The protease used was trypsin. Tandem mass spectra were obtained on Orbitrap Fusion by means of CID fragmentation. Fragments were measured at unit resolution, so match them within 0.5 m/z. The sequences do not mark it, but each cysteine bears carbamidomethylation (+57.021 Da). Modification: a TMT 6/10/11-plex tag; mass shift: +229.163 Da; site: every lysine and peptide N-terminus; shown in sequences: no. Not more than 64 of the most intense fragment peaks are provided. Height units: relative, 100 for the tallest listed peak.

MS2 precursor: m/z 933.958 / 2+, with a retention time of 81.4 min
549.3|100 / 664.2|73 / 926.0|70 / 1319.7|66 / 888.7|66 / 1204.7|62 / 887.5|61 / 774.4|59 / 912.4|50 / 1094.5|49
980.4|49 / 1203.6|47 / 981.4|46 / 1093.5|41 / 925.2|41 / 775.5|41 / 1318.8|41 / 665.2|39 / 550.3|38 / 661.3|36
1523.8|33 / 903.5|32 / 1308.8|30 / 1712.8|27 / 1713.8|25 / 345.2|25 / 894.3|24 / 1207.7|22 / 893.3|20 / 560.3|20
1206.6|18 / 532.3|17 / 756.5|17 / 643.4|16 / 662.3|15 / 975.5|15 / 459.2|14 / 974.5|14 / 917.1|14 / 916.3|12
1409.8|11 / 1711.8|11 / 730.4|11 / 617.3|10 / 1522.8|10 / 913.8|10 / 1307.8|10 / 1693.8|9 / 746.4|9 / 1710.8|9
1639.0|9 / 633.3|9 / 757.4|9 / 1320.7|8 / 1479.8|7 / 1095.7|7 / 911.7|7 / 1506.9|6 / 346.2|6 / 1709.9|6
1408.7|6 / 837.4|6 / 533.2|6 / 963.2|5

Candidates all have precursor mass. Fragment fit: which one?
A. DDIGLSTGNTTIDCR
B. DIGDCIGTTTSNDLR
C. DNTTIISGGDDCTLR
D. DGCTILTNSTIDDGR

It's C: DNTTIISGGDDCTLR. Matched b and y ions stand at 4 for A, 4 for B, 18 for C and 3 for D.

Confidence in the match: firm, 99%
Assigned peaks:
345.2 → b(1)
459.2 → b(2)
532.3 → a(3) or y(4)-NH3
549.3 → y(4)
550.3 → y(4) iso1
560.3 → b(3)
633.3 → a(4)
643.4 → b(4)-H2O
661.3 → b(4)
662.3 → b(4) iso1
664.2 → y(5)
665.2 → y(5) iso1
746.4 → a(5)
756.5 → b(5)-H2O
774.4 → b(5)
887.5 → b(6)
893.3 → y(8)
925.2 → precursor-H2O^2
974.5 → b(7)
980.4 → y(9)
1093.5 → y(10)
1203.6 → b(10)
1206.6 → y(11)
1307.8 → y(12)
1408.7 → y(13)
1522.8 → y(14)